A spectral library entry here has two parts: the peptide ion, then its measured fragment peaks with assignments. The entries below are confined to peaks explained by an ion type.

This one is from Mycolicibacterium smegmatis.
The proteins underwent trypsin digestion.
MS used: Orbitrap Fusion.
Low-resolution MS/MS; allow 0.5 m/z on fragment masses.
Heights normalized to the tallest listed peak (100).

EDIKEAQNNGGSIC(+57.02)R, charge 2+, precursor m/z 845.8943
175.04/21 (y1)
245.14/54 (b2)
335.18/16 (y2)
486.19/23 (b4)
535.33/15 (y4)
597.33/20 (b5-H2O)
615.33/28 (b5)
649.27/60 (y6)
667.49/79 (y12^2)
723.93/38 (y13^2)
763.41/39 (y7)
836.57/73 (parent-H2O^2)
877.48/37 (y8)
878.53/21 (y8 isotope)
1005.42/74 (y9)
1006.38/22 (y9 isotope)
1076.57/63 (y10)
1077.52/25 (y10 isotope)
1187.53/12 (y11-H2O)
1188.57/14 (y11-NH3)
1205.54/100 (y11)
1206.48/33 (y11 isotope)
1333.76/22 (y12)
1334.67/11 (y12 isotope)
Estimated confidence: firm

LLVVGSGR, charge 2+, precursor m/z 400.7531
157.10/9 (y1-H2O)
158.04/15 (y1-NH3)
175.14/29 (y1)
199.18/100 (a2)
215.12/16 (y2-NH3)
227.20/59 (b2)
232.16/6 (y2)
298.22/4 (a3)
302.21/9 (y3-NH3)
319.18/4 (y3)
326.22/5 (b3)
358.17/5 (y4-H2O)
359.19/19 (y4-NH3)
376.21/63 (y4)
377.16/7 (y4 isotope)
457.28/3 (y5-H2O)
458.30/11 (y5-NH3)
459.24/3 (y5-NH3 isotope)
475.30/78 (y5)
476.29/17 (y5 isotope)
556.40/3 (y6-H2O)
557.28/5 (y6-NH3)
574.38/98 (y6)
575.39/14 (y6 isotope)
687.44/11 (y7)
688.42/3 (y7 isotope)
Estimated confidence: firm